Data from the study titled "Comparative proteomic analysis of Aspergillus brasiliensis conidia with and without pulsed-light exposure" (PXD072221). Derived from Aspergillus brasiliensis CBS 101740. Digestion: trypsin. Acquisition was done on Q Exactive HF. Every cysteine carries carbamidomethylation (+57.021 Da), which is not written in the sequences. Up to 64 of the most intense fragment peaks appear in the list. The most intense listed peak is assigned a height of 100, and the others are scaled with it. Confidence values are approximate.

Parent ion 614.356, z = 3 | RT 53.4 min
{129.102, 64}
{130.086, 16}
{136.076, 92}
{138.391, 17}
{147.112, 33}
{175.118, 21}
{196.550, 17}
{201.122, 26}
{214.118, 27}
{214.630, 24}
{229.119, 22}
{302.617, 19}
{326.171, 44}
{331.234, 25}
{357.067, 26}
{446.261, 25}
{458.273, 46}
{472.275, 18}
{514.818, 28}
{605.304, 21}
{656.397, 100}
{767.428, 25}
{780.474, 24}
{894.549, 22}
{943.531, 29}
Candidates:
1) LDKRPGLYLEPLDLAK - 90%
Formula: C85H141N21O24 | Theoretical neutral mass: 1840.0458 Da | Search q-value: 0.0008 | Taxon: Aspergillus brasiliensis | Precursor neutral mass: 1840.046 Da
Fragment annotation: 147.112 y1 +K, 331.234 y3 +LA, 446.261 y4 +D, 656.397 y6 +PL, 229.119 b2 +LD, 780.474 b7, 943.531 b8 +Y, 472.275 b8++, 129.102 y1-H2O, 130.086 y1-NH3, 214.630 y4-H2O++, 767.428 y7-H2O, 201.122 a2, 326.171 internal PLD, 136.076 immonium Y